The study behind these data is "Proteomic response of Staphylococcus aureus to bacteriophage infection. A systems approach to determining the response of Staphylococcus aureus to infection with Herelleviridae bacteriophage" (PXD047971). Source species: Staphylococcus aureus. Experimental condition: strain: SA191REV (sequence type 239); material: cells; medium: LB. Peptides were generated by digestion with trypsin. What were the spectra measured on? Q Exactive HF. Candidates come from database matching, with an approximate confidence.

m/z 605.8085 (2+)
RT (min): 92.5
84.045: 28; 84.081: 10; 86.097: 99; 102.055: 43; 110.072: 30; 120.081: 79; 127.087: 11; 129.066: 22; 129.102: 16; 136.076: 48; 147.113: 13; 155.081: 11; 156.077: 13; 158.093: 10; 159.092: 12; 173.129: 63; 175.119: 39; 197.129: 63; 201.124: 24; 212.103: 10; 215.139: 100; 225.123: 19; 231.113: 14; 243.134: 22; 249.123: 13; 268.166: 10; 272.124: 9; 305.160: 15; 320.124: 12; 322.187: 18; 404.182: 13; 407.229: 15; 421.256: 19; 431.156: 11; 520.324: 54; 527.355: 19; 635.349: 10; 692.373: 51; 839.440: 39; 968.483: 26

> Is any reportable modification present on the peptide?
No modification to report.

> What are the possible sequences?
EIEFGDVVFR
Posterior probability: 99%

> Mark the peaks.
{"215.14": "a2+", "86.10": "imm. L/I", "120.08": "imm. F", "520.32": "y4+", "692.37": "y6+", "102.06": "a1+", "175.12": "y1+", "839.44": "y7+", "84.05": "imm. E-H2O", "968.48": "y8+", "243.13": "b2+", "225.12": "b2-H2O+", "421.26": "y3+", "322.19": "y2+", "305.16": "y2-NH3+", "320.12": "internal FGD", "635.35": "y5+", "158.09": "y1-NH3+", "272.12": "internal GDV"}

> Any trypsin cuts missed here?
None present.

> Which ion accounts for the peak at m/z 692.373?
The ion at m/z 692.373 is y6+, corresponding to the last 6 residues (GDVVFR), charge 1+.

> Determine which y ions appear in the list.
y1, y2, y3, y4, y5, y6, y7 and y8.

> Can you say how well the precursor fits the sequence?
The m/z should be 605.8088 in theory, so the error is -0.4 ppm.